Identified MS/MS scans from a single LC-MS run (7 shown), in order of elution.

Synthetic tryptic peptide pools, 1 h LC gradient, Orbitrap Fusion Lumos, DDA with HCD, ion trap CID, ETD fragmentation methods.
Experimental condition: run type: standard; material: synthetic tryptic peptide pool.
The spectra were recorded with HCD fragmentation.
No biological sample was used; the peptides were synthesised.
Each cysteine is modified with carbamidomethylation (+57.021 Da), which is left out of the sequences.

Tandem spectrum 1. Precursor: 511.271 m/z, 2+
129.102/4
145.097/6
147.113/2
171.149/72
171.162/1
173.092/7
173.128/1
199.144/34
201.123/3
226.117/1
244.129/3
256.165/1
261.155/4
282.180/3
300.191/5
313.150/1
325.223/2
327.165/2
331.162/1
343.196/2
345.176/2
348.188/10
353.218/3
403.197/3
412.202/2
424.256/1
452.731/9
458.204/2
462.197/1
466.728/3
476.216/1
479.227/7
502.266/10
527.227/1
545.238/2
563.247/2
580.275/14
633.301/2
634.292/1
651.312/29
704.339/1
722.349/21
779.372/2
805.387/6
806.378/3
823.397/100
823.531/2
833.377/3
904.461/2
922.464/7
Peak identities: 129.102 is y(1)-H2O; 145.097 is int TA-CO; 147.113 is y(1); 171.149 is a(2); 173.092 is int TA; 173.128 is int VT-CO; 199.144 is b(2); 201.123 is int VT; 244.129 is y(2)-NH3; 261.155 is y(2); 282.180 is b(3)-H2O; 300.191 is b(3); 331.162 is y(3)-NH3; 343.196 is int VTAA; 345.176 is int TAAT; 348.188 is y(3); 353.218 is b(4)-H2O; 403.197 is y(8)-H2O^2; 412.202 is y(8)^2; 424.256 is b(5)-H2O; 452.731 is y(9)-H2O^2; 462.197 is y(4)-NH3; 479.227 is y(4); 502.266 is precursor-H2O^2; 563.247 is y(5)-NH3; 580.275 is y(5); 633.301 is y(6)-H2O; 651.312 is y(6); 704.339 is y(7)-H2O; 722.349 is y(7); 805.387 is y(8)-H2O; 806.378 is y(8)-H2O 13C; 823.397 is y(8); 904.461 is y(9)-H2O; 922.464 is y(9)
Assignment: VVTAATMSNK
Confidence: 99%

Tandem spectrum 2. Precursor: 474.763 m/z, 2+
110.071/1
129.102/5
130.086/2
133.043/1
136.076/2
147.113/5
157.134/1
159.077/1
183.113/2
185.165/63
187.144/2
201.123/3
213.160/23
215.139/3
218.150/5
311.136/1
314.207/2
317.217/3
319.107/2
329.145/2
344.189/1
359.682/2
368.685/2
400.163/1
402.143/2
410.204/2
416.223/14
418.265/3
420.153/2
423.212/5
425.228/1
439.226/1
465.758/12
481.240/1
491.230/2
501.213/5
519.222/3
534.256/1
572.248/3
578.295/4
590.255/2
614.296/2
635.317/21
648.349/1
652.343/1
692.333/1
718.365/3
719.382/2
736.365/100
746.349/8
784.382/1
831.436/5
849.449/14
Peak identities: 129.102 is y(1)-H2O; 130.086 is y(1)-NH3; 133.043 is C(cam) immonium; 147.113 is y(1); 159.077 is int TG; 185.165 is a(2); 187.144 is int LT-CO; 201.123 is y(2)-NH3; 213.160 is b(2); 215.139 is int LT; 218.150 is y(2); 314.207 is b(3); 317.217 is y(3); 319.107 is int TGC; 359.682 is y(7)-H2O^2; 368.685 is y(7)^2; 416.223 is y(8)-H2O^2; 418.265 is y(4); 420.153 is int TGCT; 425.228 is y(8)^2; 465.758 is precursor-H2O^2; 578.295 is y(5); 614.296 is b(6)-H2O; 635.317 is y(6); 736.365 is y(7); 831.436 is y(8)-H2O; 849.449 is y(8)
Assignment: VLTGCTVAK
Confidence: 99%

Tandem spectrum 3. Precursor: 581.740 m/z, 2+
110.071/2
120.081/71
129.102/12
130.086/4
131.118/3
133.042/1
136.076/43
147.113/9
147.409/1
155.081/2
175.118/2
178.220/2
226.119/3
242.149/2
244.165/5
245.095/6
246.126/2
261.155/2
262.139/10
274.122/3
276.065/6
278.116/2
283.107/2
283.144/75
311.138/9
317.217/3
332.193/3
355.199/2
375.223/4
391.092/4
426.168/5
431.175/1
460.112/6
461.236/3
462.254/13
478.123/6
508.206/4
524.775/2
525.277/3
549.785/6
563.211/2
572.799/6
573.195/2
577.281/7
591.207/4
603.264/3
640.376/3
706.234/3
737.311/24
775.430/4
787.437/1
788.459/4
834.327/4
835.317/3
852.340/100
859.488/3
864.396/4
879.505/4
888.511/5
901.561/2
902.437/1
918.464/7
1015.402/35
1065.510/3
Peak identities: 120.081 is F immonium; 129.102 is y(1)-H2O; 130.086 is y(1)-NH3; 133.042 is C(cam) immonium; 136.076 is Y immonium; 147.113 is y(1); 262.139 is y(2); 276.065 is int DC; 283.144 is a(2); 311.138 is b(2); 375.223 is y(3); 391.092 is int DCD; 426.168 is b(3); 431.175 is int DSLD; 462.254 is y(4); 478.123 is int DCDS; 508.206 is y(8)^2; 577.281 is y(5); 737.311 is y(6); 834.327 is y(7)-H2O; 835.317 is y(7)-NH3; 852.340 is y(7); 1015.402 is y(8)
Assignment: FYDCDSLDK
Confidence: 99%

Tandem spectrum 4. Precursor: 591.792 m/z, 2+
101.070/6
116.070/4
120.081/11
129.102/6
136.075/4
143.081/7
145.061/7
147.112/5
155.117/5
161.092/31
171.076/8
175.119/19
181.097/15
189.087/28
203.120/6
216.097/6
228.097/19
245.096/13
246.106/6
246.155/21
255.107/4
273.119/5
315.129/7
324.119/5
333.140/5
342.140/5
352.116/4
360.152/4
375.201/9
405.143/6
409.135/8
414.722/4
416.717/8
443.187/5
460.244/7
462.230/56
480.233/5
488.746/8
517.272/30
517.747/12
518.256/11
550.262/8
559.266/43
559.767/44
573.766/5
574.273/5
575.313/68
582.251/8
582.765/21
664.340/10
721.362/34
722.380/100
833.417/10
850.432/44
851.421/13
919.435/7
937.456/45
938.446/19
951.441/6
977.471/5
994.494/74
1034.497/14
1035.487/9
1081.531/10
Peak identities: 101.070 is Q immonium; 120.081 is F immonium; 145.061 is int SG; 161.092 is a(2); 171.076 is b(2)-H2O; 175.119 is y(1); 189.087 is b(2); 216.097 is int SQ; 228.097 is b(3)-H2O; 246.106 is b(3); 246.155 is y(2); 255.107 is int GSQ-H2O; 273.119 is int GSQ; 315.129 is b(4)-H2O; 333.140 is b(4); 360.152 is int SGSQ; 375.201 is y(3); 416.717 is y(7)-H2O^2; 443.187 is b(5)-H2O; 462.230 is y(4); 488.746 is y(9)-H2O^2; 575.313 is y(5); 722.380 is y(6); 833.417 is y(7)-NH3; 850.432 is y(7); 977.471 is y(9)-NH3; 994.494 is y(9); 1081.531 is y(10)
Assignment: TSGSQFLSEAR
Confidence: 99%

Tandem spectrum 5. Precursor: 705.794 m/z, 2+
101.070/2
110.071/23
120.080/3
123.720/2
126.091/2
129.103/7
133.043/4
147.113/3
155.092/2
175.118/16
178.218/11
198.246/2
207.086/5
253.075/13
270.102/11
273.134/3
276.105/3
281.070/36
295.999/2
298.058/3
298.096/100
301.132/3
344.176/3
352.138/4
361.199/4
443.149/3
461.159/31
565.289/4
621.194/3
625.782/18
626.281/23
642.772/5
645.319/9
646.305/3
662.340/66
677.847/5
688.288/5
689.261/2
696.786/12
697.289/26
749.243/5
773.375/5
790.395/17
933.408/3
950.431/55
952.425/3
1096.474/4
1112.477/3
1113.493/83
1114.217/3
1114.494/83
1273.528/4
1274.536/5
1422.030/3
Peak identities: 101.070 is Q immonium; 110.071 is H immonium; 120.080 is F immonium; 133.043 is a(1); 175.118 is y(1); 270.102 is a(2); 273.134 is int HY-CO; 298.096 is b(2); 301.132 is int HY; 344.176 is y(2)-NH3; 361.199 is y(2); 443.149 is b(3)-H2O; 461.159 is b(3); 565.289 is y(4); 621.194 is b(4); 625.782 is y(9)^2; 626.281 is y(9)^2 13C; 645.319 is y(5)-NH3; 662.340 is y(5); 696.786 is precursor-H2O^2; 697.289 is precursor-NH3^2; 749.243 is b(5); 773.375 is y(6)-NH3; 790.395 is y(6); 933.408 is y(7)-NH3; 950.431 is y(7); 1096.474 is y(8)-NH3; 1113.493 is y(8); 1114.494 is y(8) 13C
Assignment: CHYCQPGFWR
Confidence: 99%

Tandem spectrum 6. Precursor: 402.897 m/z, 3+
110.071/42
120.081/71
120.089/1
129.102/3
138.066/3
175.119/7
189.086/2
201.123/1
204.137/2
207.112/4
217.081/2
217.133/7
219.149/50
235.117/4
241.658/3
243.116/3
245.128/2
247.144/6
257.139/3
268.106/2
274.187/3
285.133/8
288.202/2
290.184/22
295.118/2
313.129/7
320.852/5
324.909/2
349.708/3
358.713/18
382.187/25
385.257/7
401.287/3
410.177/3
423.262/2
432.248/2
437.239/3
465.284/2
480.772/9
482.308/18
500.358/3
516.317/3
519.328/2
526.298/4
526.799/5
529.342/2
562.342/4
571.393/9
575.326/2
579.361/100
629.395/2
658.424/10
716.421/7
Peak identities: 110.071 is H immonium; 120.081 is F immonium; 175.119 is y(1); 217.133 is int PF-CO; 219.149 is a(2); 235.117 is int HP; 241.658 is y(4)^2; 245.128 is int PF; 247.144 is b(2); 257.139 is int FH-CO; 285.133 is int FH; 288.202 is y(2); 290.184 is y(5)^2; 320.852 is y(8)^3; 358.713 is y(6)^2; 382.187 is int PFH; 385.257 is y(3); 432.248 is y(7)^2; 465.284 is y(4)-NH3; 480.772 is y(8)^2; 482.308 is y(4); 579.361 is y(5); 716.421 is y(6)
Assignment: FVPFHPPPLR
Confidence: 99%

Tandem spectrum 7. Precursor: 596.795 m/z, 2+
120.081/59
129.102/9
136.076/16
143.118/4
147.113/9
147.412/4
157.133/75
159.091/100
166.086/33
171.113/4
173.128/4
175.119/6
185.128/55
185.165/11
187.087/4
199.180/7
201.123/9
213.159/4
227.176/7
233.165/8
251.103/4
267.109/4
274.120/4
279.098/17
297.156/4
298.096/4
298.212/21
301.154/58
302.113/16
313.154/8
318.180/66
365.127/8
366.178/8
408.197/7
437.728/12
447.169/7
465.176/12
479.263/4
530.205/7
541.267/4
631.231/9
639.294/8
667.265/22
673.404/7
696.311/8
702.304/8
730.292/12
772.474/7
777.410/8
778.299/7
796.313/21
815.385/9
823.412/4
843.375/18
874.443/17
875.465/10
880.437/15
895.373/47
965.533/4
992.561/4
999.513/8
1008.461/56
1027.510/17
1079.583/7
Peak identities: 120.081 is F immonium; 157.133 is a(2); 166.086 is y(1); 185.128 is b(2); 185.165 is int LV-CO; 199.180 is int LL-CO; 213.159 is int LV; 227.176 is int LL; 267.109 is int EH; 298.096 is int HC; 298.212 is b(3); 313.154 is y(2); 365.127 is int CGF; 366.178 is int VEH; 479.263 is int LVEH; 530.205 is y(4); 667.265 is y(5); 778.299 is y(6)-H2O; 796.313 is y(6); 823.412 is b(7); 880.437 is b(8); 895.373 is y(7); 999.513 is a(9); 1008.461 is y(8); 1027.510 is b(9)
Assignment: ALLVEHCGFF
Confidence: 99%